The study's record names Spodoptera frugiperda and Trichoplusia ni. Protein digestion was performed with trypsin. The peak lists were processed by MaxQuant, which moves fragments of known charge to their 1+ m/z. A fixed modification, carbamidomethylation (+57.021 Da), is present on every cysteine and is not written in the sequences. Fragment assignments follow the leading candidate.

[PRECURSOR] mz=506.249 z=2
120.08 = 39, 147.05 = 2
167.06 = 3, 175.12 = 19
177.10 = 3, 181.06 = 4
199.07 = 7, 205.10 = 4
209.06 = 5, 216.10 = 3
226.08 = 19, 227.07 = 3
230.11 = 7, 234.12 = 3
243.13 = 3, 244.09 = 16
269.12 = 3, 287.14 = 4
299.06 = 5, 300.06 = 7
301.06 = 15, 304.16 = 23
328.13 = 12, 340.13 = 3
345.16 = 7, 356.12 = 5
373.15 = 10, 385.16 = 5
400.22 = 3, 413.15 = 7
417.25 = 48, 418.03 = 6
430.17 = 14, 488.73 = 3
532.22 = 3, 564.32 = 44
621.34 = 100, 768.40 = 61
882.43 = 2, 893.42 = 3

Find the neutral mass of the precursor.
1010.483 Da = 2 × (m/z − 1.00728).

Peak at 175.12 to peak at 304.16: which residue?
A difference of 129.04 is observed; it matches glutamate (E), residue mass 129.04.

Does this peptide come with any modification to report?
Modifications to report: none.

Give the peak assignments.
y1 175.12; y2 304.16; y3 417.25; y4 564.32; y5 621.34; y6 768.40; b2 244.09; y2-NH3 287.14; y3-NH3 400.22; b2-H2O 226.08; b2-NH3 227.07; b3-H2O 373.15; b4-H2O 430.17; a2 216.10; internal FG-CO 177.10; internal FG 205.10; internal IE 243.13; imm(F) 120.08

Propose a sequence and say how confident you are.
- ENFGFIER | confident, 99%

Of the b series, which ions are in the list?
b2.

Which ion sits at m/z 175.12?
m/z: 175.12 | Ion: y1 | Description: the last residue (R), charge 1+

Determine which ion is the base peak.
At m/z 621.34 the ion is y5, which denotes the last 5 residues (GFIER), charge 1+.

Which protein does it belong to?
Cold shock domain-containing protein E1 isoform X1 (LOC118261807, A0A9R0E6D1, Spodoptera frugiperda), residues 262 to 269 (not unique: other genes encoding it, 2).